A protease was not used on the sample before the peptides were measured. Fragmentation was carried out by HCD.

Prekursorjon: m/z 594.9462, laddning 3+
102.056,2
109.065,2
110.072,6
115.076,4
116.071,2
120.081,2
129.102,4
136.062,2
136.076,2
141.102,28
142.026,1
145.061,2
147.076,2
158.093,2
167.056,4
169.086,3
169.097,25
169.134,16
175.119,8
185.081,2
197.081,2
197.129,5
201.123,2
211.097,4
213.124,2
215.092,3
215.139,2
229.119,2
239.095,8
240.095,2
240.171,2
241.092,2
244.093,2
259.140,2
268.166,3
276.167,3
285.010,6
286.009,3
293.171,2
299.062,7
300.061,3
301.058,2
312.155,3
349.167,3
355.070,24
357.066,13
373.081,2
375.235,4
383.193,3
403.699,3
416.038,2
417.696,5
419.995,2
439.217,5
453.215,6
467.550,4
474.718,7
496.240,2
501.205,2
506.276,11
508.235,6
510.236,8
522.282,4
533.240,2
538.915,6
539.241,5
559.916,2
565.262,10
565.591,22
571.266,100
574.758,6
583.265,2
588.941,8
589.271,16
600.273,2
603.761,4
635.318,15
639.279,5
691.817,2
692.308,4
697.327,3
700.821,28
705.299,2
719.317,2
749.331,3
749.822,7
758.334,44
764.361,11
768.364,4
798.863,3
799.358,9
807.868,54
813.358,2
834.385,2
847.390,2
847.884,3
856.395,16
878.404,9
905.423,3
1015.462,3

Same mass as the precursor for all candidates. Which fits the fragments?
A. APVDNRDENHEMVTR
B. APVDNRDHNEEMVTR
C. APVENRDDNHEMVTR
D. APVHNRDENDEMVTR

B fits best.

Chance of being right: 99%
Fragment matches: 102.056: immonium E; 110.072: immonium H; 141.102: a2; 158.093: y1-NH3; 169.097: b2; 169.134: internal PV-CO; 175.119: y1; 197.129: internal PV; 201.123: internal VT; 240.171: a3; 244.093: internal NE; 259.140: y2-NH3; 268.166: b3; 276.167: y2; 312.155: internal PVD; 375.235: y3; 383.193: b4; 453.215: b8^2+; 501.205: internal DNRD; 506.276: y4; 508.235: y8^2+; 510.236: b9^2+; 538.915: y13^3+; 571.266: y14^3+; 574.758: b10^2+; 588.941: precursor-H2O^3+; 589.271: precursor-NH3^3+; 635.318: y5; 639.279: b11^2+; 691.817: y11-H2O^2+; 692.308: y11-NH3^2+; 697.327: internal PVDNRD; 700.821: y11^2+; 749.331: y12-H2O^2+; 749.822: y12-NH3^2+; 758.334: y12^2+; 764.361: y6; 768.364: b7; 798.863: y13-H2O^2+; 799.358: y13-NH3^2+; 807.868: y13^2+; 847.390: y14-H2O^2+; 847.884: y14-NH3^2+; 856.395: y14^2+; 878.404: y7; 905.423: b8; 1015.462: y8